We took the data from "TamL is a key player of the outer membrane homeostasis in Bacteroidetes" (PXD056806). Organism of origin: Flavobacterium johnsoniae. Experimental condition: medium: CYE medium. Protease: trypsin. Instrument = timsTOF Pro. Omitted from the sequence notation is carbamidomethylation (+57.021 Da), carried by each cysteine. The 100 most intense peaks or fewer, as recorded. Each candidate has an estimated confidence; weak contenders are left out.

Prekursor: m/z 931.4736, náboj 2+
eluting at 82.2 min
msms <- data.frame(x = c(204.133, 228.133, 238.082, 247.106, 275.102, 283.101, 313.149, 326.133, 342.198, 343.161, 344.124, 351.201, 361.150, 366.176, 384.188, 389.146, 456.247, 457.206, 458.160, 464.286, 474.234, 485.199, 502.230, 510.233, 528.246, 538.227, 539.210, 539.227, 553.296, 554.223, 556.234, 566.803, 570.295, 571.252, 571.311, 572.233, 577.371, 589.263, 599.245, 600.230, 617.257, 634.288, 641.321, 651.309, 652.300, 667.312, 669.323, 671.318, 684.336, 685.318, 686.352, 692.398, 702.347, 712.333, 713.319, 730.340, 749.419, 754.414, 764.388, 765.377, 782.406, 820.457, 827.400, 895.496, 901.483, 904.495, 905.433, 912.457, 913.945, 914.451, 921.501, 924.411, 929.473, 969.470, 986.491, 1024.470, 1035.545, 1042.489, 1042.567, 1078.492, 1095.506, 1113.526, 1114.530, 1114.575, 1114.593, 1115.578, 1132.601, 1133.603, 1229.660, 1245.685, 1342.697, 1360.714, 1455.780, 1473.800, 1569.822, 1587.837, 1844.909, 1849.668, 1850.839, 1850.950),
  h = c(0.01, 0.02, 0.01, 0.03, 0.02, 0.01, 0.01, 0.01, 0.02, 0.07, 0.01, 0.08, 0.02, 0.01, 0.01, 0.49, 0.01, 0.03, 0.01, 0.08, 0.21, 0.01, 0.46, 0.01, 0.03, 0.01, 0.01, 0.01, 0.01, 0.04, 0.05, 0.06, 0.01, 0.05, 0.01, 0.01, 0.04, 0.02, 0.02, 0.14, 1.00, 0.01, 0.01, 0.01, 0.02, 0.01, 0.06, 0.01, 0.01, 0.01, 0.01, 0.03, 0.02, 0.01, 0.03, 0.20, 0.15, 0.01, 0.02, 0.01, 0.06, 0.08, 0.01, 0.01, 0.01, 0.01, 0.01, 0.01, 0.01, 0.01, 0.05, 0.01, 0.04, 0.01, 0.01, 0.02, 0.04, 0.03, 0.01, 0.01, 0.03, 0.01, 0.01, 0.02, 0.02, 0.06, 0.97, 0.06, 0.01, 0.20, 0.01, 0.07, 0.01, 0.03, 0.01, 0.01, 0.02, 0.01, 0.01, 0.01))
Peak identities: 204.133 -> y2 +GK | 351.201 -> y3 +F | 464.286 -> y4 +L | 577.371 -> y5 +I | 692.398 -> y6 +D | 749.419 -> y7 +G | 820.457 -> y8 +A | 921.501 -> y9 +T | 1035.545 -> y10 +N | 1132.601 -> y11 +P | 566.803 -> y11++ | 1245.685 -> y12 +L | 1360.714 -> y13 +D | 1473.800 -> y14 +L | 1587.837 -> y15 +N | 275.102 -> b2 +[-17.0265]-QY | 389.146 -> b3 +N | 502.230 -> b4 +L | 617.257 -> b5 +D | 730.340 -> b6 +L | 827.400 -> b7 +P | 1042.489 -> b9 +NT | 1113.526 -> b10 +A | 1114.593 -> y11-H2O | 1115.578 -> y11-NH3 | 1342.697 -> y13-H2O | 1455.780 -> y14-H2O | 1569.822 -> y15-H2O | 485.199 -> b4-NH3 | 599.245 -> b5-H2O | 600.230 -> b5-NH3 | 712.333 -> b6-H2O | 713.319 -> b6-NH3 | 924.411 -> b8-NH3 | 1024.470 -> b9-H2O | 1095.506 -> b10-H2O | 247.106 -> a2 | 361.150 -> a3 | 474.234 -> a4 | 589.263 -> a5 | 702.347 -> a6 | 228.133 -> internal NL | 313.149 -> internal PNT | 343.161 -> internal NLD | 384.188 -> internal PNTA | 456.247 -> internal NLDL | 556.234 -> internal PNTAGD | 1114.530 -> b10 isotope | 1133.603 -> y11 isotope
Sequence: [-17.0265]-QYNLDLPNTAGDILFGK
Confidence: very high, 99%
Formula: C85H128N20O27
Monoisotopic mass: 1860.9258 Da
Cleavages seen: 14 of 16
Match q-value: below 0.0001
Neutral mass: 1860.933 Da
Order not shown by the fragments: Q1-Y2, G16-K17